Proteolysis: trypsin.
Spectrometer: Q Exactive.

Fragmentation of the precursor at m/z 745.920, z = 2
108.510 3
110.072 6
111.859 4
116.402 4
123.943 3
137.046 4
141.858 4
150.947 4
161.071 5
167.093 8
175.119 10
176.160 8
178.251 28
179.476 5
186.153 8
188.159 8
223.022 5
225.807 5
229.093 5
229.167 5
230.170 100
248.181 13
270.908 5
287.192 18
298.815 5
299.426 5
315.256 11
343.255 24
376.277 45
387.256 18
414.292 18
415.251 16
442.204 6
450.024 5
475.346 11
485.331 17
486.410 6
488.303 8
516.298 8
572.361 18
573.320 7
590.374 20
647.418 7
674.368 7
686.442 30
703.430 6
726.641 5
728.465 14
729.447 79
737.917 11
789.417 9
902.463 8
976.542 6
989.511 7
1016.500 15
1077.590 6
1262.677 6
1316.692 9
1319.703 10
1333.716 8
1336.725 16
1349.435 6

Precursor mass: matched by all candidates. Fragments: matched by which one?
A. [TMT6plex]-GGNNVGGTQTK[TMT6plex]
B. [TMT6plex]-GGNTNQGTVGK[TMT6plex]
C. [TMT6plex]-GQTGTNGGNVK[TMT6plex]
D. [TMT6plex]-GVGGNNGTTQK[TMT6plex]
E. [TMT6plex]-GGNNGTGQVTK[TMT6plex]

C.

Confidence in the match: almost certain
Peak labels: 229.093 internal NGG, 230.170 whole tag, 287.192 b1, 376.277 y1, 387.256 a2, 415.251 b2, 475.346 y2, 488.303 a3, 516.298 b3, 572.361 y3-17, 573.320 b4, 674.368 b5, 703.430 y5, 902.463 b8, 1016.500 b9